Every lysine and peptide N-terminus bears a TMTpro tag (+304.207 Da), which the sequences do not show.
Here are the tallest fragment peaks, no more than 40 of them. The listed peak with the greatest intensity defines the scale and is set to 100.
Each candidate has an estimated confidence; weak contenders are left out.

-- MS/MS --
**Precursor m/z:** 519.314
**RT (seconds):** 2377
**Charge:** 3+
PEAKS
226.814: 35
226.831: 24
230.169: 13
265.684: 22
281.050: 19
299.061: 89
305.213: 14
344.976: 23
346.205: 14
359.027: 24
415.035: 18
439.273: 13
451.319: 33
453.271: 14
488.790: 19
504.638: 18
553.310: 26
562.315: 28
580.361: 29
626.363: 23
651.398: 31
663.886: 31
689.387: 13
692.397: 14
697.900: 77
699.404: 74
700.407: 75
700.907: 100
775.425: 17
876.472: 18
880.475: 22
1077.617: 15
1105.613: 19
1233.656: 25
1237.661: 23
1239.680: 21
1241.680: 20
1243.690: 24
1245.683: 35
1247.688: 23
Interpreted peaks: 451.319 = y_1, 580.361 = y_2, 651.398 = y_3, 346.205 = b_3++, 453.271 = b_5++, 488.790 = b_6++, 1105.613 = b_7, 553.310 = b_7++, 1077.617 = y_7-H2O, 775.425 = b_4-NH3, 305.213 = tag ion
Shortlist: {"RTETLAEK": 0.98}
PTMs: only the fixed ones
Elemental formula: C55[13C]14H120N14[15N]4O21
Matched intensity: 20%
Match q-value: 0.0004
Protein's organism: Bdellovibrio bacteriovorus

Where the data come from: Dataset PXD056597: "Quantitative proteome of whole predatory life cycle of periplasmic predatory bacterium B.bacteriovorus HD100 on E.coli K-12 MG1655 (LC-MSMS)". Species: Bdellovibrio bacteriovorus HD100. Sample details: strain: HD100 and K-12 MG1655; material: cell pellet; genotype: wild type; medium: Ca/HEPES buffer. For digestion, trypsin was used. Recorded on Orbitrap Fusion Lumos.